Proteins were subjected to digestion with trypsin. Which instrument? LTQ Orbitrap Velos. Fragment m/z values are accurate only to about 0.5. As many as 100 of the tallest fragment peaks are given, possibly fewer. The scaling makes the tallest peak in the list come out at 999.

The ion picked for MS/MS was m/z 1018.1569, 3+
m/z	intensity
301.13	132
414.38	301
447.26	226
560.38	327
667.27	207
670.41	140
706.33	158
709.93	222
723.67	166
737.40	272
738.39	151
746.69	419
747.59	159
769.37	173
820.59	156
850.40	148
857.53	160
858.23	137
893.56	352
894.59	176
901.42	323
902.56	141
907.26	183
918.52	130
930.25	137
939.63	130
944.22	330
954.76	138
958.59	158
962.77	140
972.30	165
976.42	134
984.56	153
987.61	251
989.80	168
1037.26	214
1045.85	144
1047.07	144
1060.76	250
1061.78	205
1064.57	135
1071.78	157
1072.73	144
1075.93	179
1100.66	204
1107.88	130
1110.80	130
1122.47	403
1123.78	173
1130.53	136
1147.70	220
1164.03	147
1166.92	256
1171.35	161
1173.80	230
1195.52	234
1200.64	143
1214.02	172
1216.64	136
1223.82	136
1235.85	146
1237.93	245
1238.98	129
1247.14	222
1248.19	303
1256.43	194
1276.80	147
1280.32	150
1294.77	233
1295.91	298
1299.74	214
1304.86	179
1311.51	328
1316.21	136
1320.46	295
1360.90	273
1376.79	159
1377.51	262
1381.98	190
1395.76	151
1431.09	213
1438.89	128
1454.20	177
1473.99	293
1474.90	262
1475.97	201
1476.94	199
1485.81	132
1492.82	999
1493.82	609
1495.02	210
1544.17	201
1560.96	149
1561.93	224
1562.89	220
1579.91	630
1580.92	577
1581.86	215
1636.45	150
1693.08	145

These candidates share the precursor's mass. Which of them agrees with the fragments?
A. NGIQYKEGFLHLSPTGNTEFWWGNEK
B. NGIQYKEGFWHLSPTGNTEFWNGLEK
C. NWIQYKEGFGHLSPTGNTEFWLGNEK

Answer: C
Ion matches (b and y): 5 for A, 21 for B and 27 for C.

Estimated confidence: firm
Identified fragments: 301.13 = b2, 414.38 = b3, 560.38 = y5, 746.69 = y6, 747.59 = y6 isotope, 893.56 = y7, 894.59 = y7 isotope, 918.52 = y24+++, 944.22 = y17++, 962.77 = b7, 1110.80 = y20++, 1123.78 = y9, 1223.82 = b10, 1237.93 = y10, 1238.98 = y10 isotope, 1256.43 = y22++, 1276.80 = y11-H2O, 1294.77 = y11, 1311.51 = y23-H2O++, 1320.46 = y23++, 1360.90 = b11, 1376.79 = y24++, 1395.76 = y12, 1473.99 = b12, 1474.90 = b12 isotope, 1492.82 = y13, 1493.82 = y13 isotope, 1560.96 = b13, 1579.91 = y14, 1580.92 = y14 isotope, 1693.08 = y15